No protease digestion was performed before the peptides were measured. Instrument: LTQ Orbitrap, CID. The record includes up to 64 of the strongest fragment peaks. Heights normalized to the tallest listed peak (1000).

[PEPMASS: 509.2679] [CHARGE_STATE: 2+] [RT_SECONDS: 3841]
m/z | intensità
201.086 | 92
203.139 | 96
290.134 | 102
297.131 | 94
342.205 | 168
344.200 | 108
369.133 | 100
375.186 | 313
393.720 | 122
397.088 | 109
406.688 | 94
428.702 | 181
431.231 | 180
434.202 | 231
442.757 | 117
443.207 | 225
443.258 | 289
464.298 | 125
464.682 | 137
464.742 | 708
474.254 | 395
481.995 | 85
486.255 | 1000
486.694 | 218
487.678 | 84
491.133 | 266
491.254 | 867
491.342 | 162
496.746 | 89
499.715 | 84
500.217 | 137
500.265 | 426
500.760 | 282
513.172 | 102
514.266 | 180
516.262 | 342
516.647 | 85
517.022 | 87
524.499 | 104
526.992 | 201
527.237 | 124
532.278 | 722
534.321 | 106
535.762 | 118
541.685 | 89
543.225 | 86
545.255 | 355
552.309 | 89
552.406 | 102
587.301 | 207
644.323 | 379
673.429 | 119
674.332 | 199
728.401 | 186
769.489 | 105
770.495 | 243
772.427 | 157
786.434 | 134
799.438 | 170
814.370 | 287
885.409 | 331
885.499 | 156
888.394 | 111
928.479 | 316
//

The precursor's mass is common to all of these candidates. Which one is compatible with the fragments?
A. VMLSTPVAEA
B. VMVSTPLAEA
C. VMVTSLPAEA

A; VMLSTPVAEA.

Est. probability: 99%
Ion assignments: 201.09 (y2-H2O), 290.13 (y3), 344.20 (b3), 431.23 (b4), 486.26 (y5), 500.27 (prec-H2O++), 514.27 (b5-H2O), 532.28 (b5), 587.30 (y6), 674.33 (y7), 728.40 (b7), 799.44 (b8), 928.48 (b9)